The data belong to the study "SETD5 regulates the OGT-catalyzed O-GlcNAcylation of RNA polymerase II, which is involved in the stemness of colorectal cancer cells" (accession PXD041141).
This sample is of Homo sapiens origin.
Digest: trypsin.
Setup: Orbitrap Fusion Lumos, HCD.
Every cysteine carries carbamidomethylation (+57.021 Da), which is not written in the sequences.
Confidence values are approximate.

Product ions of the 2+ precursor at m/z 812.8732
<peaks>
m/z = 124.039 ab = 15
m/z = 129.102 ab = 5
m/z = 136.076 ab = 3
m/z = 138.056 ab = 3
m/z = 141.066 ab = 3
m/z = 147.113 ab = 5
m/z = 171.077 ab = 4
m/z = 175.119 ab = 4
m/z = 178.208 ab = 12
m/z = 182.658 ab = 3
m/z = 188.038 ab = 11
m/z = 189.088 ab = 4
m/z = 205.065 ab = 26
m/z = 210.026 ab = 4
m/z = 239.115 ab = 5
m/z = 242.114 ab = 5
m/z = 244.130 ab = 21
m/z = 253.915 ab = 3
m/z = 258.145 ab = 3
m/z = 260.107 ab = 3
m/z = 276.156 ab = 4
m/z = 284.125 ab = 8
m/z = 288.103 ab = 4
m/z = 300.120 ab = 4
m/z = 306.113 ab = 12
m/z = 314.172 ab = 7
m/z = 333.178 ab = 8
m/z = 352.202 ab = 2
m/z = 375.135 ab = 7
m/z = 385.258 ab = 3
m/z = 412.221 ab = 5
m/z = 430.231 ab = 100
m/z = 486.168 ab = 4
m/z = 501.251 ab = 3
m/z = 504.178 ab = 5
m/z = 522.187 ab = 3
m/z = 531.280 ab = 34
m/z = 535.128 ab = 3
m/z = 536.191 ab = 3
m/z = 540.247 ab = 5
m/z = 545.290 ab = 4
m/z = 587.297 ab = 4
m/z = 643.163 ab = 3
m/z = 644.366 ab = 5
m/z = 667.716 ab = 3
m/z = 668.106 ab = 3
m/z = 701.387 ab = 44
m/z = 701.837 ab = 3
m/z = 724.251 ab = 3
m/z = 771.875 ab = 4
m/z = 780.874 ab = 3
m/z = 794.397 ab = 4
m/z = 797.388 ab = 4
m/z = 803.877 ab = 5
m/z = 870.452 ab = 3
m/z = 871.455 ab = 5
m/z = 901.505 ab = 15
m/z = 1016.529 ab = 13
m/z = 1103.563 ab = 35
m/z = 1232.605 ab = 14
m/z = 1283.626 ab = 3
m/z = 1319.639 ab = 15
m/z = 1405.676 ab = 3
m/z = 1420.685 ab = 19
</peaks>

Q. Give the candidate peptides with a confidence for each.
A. GM[Oxidation]TSESDSIGLTPGEK 0.99

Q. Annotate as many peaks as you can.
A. y4 = 430.231; y7 = 701.387; y11 = 1103.563; y5 = 531.280; b2 = 205.065; y14 = 1420.685; y13 = 1319.639; y9 = 901.505; y12 = 1232.605; y10 = 1016.529; b3 = 306.113; internal PGE = 284.125; y3 = 333.178; b4-H2O = 375.135; b3-CH4SO = 242.114; y1-H2O = 129.102; y1 = 147.113; p-H2O 2+ = 803.877; y4-H2O = 412.221; y6 = 644.366; b5-H2O = 504.178; y2 = 276.156; internal TS-H2O = 171.077; b3-H2O = 288.103; internal TS = 189.088; b5 = 522.187; y14-H2O 2+ = 701.837; b7 = 724.251; p-CH4SO 2+ = 780.874; b2-CH4SO = 141.066; y2-H2O = 258.145

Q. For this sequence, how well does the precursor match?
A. We calculate m/z 812.8722, so the error is +1.3 ppm.

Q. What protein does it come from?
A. DNA mismatch repair protein Msh6 (MSH6, P52701), residues 661 to 676.

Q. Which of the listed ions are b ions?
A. b2, b3, b5 and b7.

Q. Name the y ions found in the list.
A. y1, y2, y3, y4, y5, y6, y7, y9, y10, y11, y12, y13 and y14.